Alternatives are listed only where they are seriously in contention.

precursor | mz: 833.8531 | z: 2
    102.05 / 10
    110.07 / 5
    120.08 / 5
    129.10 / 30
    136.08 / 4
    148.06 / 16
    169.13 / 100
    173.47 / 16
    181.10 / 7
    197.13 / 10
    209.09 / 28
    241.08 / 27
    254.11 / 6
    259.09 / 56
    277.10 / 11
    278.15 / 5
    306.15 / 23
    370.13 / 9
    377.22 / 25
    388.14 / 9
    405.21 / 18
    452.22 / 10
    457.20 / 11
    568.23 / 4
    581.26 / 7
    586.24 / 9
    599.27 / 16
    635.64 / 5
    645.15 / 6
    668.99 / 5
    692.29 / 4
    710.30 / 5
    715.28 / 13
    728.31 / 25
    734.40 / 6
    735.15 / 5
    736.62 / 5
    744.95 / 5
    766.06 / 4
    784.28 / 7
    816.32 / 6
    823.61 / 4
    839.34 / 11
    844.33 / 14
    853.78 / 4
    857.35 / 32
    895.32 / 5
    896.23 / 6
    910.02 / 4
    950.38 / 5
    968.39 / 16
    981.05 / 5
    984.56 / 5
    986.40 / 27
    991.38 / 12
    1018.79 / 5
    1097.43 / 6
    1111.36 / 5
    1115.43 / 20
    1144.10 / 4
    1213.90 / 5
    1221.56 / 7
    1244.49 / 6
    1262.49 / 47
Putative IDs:
1. (pyro)-QPPVPSSPTEEEEEE, probability 0.90
Calculated monoisotopic mass: 1665.6894 Da
Precursor error: +1.4 ppm
Matched intensity: 39%
Bond coverage: 6 of 14
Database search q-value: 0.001
From protein: Glucosidase 2 subunit beta (PRKCSH, P14314)
Organism: Homo sapiens
Neutral mass: 1665.692 Da
Order not fixed by the main ion series: Q1-P2, P5-S7, P8-E13
Ions assigned:
102.05 immonium E
148.06 y(1)
181.10 a(2)
209.09 b(2)
259.09 y(2)-H2O
277.10 y(2)
278.15 a(3)
306.15 b(3)
377.22 a(4)
388.14 y(3)-H2O
405.21 b(4)
457.20 int PTEE
586.24 int PTEEE
599.27 int PSSPTE
715.28 int PTEEEE
991.38 y(8)
1244.49 y(11)-H2O
1262.49 y(11)

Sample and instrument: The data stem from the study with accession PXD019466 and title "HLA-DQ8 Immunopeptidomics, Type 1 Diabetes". The biological source of the sample is Homo sapiens. Cells lysed, HLA-DQ purified with anti-DQ antibody (SPV-L3), peptides eluted with acetic acid, RP-HPLC fractionated, concatenated fractions analysed by nanoLC on Orbitrap Fusion, data-dependent acquisition. Digestion enzyme: none used. Instrument = Orbitrap Fusion.